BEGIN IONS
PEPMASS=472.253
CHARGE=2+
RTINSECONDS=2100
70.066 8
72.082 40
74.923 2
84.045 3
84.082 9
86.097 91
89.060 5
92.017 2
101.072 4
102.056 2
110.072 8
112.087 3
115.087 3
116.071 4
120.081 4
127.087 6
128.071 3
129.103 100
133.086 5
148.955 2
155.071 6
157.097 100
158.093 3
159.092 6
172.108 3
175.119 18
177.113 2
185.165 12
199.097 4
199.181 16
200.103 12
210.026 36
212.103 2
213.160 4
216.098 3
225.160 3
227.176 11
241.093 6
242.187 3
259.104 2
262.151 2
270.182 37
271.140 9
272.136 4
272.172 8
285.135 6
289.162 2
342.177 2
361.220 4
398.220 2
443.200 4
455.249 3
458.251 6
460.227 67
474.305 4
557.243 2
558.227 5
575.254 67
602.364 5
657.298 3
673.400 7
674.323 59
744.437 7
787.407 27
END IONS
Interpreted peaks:
175.12 y1
289.16 y2
460.23 y4
575.25 y5
674.32 y6
787.41 y7
157.10 b1
270.18 b2
158.09 y1-NH3
272.14 y2-NH3
443.20 y4-NH3
557.24 y5-H2O
558.23 y5-NH3
657.30 y6-NH3
129.10 a1
242.19 a2
185.17 internal LV-CO
213.16 internal LV
72.08 Imm-V
86.10 Imm-L/I
112.09 Imm-R-NH3
Peptide matches:
#1 (carb)-ILVDGNNR (strong, 90%)
Molecular formula: C38H66N14O14 | Calculated monoisotopic mass: 942.4883 Da | Cleavages seen: 6 of 7 | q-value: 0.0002 | Source protein: Putative Ferredoxin-NADP(+) reductase (NITINOP_2791, A0A0S4KTH1) | Residues: 256-263

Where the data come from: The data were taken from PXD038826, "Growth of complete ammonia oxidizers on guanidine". The sample derives from Candidatus Nitrospira inopinata. The protein sample was treated with trypsin for digestion. Which instrument and fragmentation? Q Exactive HF and HCD.